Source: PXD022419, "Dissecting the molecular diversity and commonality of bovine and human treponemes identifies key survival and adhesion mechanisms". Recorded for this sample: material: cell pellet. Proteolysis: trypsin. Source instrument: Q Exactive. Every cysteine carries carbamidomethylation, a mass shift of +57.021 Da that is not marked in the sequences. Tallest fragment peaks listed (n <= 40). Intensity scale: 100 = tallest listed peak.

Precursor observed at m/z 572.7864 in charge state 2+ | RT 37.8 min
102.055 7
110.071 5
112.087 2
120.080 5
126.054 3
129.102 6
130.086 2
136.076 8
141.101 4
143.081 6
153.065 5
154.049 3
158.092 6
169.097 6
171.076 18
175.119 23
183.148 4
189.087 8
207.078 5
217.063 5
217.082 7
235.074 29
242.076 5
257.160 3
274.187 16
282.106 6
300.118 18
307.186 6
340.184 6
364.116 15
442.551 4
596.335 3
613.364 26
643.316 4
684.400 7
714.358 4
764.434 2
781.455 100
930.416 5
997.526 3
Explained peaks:
- 175.12: y1 +R
- 274.19: y2 +V
- 613.36: y5 +PLE
- 307.19: y5^2
- 684.40: y6 +A
- 781.46: y7 +P
- 997.53: y9 +SE
- 235.07: b2 +M[Oxidation]S
- 364.12: b3 +E
- 158.09: y1-17
- 257.16: y2-17
- 596.34: y5-17
- 764.43: y7-17
- 171.08: b2-64
- 217.06: b2-18
- 300.12: b3-64
- 207.08: a2
- 141.10: internal PA-28
- 169.10: internal PA
- 189.09: internal SE-28
- 217.08: internal SE
- 340.18: internal PLE
- 102.06: imm. E
- 112.09: imm. R-17
Assignment: M[Oxidation]SEPAPLEVR
Probability correct: 99%
Lower-ranked matches: -
Molecular formula: C48H81N13O17S
Mass error: -1.0 ppm
Intensity explained: 81%
Backbone bonds with an ion: 7 of 9
Residues the ladder does not order: P6-E8